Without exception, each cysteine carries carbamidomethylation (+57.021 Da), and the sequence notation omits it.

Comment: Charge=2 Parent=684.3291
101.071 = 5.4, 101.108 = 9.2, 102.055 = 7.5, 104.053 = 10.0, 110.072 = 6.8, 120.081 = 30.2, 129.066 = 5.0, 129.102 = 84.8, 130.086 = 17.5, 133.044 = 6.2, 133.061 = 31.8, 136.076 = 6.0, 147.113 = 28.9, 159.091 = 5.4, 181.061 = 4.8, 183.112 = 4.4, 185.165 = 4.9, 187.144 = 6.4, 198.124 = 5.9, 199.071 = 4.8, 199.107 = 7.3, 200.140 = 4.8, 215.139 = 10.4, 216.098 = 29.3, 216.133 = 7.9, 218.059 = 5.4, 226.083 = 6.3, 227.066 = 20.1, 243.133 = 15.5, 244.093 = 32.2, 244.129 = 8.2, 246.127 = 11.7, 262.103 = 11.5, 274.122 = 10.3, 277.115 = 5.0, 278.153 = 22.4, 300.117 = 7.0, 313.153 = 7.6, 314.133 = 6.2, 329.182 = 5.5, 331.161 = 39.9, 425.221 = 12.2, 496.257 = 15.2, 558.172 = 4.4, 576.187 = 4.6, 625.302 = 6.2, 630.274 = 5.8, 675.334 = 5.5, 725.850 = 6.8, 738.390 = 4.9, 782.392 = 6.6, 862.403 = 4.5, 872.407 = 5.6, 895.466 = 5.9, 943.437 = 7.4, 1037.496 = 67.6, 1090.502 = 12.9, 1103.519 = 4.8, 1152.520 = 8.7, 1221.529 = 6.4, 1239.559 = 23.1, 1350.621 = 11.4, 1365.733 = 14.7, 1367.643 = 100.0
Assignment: KSDPSDIEAFMK
Estimated confidence: very high
Runners-up: none
Modifications: none; Precursor error: -0.2 ppm; Intensity explained: 66%; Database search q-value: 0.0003; From protein: phosphoenolpyruvate mutase (NEMVEDRAFT_v1g189422, A7SG07); Species: Nematostella vectensis; Neutral mass: 1366.644 Da; Residues the ladder does not order: P4-D6
Peak identities: a1 (101.108); imm E (102.055); imm M (104.053); imm F (120.081); y1-H2O (129.102); y1-NH3 (130.086); y1 (147.113); b2-H2O (198.124); b2-NH3 (199.107); int IE-CO (215.139); b2 (216.133); int IE (243.133); y2 (278.153); int SDP (300.117); b3-H2O (313.153); b3-NH3 (314.133); b3 (331.161); y3 (425.221); y4 (496.257); y5 (625.302); b6 (630.274); precursor-H2O²⁺ (675.334); y6 (738.390); b8 (872.407); b9 (943.437); y9 (1037.496); b10 (1090.502); y10 (1152.520); b11 (1221.529); y11 (1239.559); precursor (1367.643)

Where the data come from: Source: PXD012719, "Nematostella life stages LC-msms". The sample is from Nematostella vectensis. Proteolysis: trypsin. Which instrument? Q Exactive. Note that fragments of known charge are reported as if singly charged.